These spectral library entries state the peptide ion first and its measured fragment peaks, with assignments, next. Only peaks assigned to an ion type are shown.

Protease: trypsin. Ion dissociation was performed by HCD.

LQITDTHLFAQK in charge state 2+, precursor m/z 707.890
BEGIN PEAKS
    101.071; 35 imm Q
    110.071; 100 imm H
    120.081; 63 imm F
    129.102; 67 y1-H2O
    130.086; 29 y1-NH3
    147.113; 53 y1
    214.155; 10 a2
    225.123; 21 b2-NH3
    242.150; 65 b2
    258.145; 14 y2-NH3
    493.277; 11 y4
    606.364; 11 y5
    642.340; 9 y11-H2O^2+
    672.358; 24 b6
    792.391; 13 b7-NH3
    844.469; 11 y7
    1060.545; 30 y9
    1173.630; 29 y10
END PEAKS
Confidence in the match: very high